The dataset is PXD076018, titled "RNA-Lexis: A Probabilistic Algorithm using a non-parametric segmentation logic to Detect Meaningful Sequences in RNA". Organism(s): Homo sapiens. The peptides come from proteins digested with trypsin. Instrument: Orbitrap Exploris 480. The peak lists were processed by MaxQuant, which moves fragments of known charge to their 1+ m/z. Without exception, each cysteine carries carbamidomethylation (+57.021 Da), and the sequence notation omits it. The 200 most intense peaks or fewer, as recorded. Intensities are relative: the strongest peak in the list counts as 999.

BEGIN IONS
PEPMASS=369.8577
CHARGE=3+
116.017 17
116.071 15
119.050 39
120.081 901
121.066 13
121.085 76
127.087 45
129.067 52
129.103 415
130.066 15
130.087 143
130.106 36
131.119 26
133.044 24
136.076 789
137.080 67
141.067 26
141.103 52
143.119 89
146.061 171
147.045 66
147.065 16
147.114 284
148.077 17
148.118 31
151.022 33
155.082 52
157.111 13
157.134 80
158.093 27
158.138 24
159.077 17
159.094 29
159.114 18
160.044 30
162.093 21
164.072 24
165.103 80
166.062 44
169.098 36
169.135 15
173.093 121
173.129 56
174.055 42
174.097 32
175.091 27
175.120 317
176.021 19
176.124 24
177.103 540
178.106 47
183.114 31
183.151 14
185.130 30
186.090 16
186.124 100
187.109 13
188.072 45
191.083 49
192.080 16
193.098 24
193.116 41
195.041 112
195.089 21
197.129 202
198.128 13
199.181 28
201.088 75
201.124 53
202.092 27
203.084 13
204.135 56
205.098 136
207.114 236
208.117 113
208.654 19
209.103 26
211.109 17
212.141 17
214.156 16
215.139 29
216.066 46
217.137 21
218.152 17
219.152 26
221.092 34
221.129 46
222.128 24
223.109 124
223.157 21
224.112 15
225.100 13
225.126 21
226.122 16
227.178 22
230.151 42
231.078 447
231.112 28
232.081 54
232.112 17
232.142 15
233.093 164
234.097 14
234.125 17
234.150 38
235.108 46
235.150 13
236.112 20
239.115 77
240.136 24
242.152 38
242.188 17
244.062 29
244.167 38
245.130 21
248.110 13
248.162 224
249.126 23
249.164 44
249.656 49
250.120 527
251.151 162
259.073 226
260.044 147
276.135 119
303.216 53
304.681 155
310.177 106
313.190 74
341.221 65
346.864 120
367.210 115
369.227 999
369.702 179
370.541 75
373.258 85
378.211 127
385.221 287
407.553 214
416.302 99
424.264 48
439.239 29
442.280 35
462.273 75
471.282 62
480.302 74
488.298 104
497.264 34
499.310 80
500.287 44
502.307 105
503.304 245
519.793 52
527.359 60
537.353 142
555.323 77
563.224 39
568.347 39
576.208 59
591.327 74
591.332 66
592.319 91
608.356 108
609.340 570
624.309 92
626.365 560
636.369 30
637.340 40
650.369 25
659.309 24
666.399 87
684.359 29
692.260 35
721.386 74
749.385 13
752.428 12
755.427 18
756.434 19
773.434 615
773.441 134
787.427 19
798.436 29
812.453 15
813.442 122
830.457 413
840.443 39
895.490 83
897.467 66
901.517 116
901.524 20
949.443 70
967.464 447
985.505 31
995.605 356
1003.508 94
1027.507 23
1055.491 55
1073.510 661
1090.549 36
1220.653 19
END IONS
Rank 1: NYGFQIHTK (99%)
Error: +0.3 ppm
Share of listed intensity explained: 34%
Measured neutral mass: 1106.551 Da
Order taken from the database: none
Marked peaks:
ion	m/z
y2-NH3++	116.071
F immonium	120.081
F immonium 13C	121.085
y1-H2O	129.103
y1-NH3	130.087
y1-H2O 13C	130.106
Y immonium	136.076
Y immonium 13C	137.080
y1	147.114
y1 13C	148.118
y3++	193.116
y2-H2O	230.151
y2	248.162
y2 13C	249.164
y4++	249.656
a2	250.120
y5-H2O++	304.681
y3-H2O	367.210
y3	385.221
y8++	497.264
y5-H2O	608.356
y5-NH3	609.340
y5	626.365
y6-H2O	755.427
y6	773.434
y7-H2O	812.453
y7	830.457